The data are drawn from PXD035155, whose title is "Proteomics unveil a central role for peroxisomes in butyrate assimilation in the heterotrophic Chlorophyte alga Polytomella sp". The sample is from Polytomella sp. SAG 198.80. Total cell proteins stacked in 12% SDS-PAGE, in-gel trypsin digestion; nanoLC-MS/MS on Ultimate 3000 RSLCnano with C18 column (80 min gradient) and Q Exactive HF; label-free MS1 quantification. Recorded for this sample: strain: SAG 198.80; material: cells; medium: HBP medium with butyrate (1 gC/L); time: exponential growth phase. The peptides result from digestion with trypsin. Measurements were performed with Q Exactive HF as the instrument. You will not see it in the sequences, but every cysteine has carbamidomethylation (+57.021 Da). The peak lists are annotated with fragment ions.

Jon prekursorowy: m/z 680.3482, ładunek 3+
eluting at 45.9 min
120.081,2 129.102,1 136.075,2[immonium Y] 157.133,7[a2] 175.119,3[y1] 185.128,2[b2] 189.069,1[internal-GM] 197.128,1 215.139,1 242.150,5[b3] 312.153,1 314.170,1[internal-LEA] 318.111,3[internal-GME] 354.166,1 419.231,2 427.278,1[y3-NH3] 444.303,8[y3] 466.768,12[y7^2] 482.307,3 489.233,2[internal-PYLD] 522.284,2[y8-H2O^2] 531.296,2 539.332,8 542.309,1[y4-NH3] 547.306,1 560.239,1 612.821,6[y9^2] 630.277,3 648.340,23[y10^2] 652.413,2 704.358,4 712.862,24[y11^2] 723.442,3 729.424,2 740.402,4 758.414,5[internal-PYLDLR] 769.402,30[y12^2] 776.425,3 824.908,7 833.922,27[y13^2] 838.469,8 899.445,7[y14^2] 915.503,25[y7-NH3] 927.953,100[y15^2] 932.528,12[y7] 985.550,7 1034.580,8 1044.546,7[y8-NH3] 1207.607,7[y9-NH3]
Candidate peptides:
  AIGMELEAYEPYLDLRR - confident, 99%
Chemical formula: C91H143N23O28S
Calculated monoisotopic mass: 2038.0194 Da
Mass error: +1.7 ppm
Share of listed intensity explained: 81%
Bond coverage: 10 of 16
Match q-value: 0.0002
Precursor neutral mass: 2038.023 Da
Residues whose order the peaks leave open: A1-I2, Y9-E10, P11-D14, L15-R16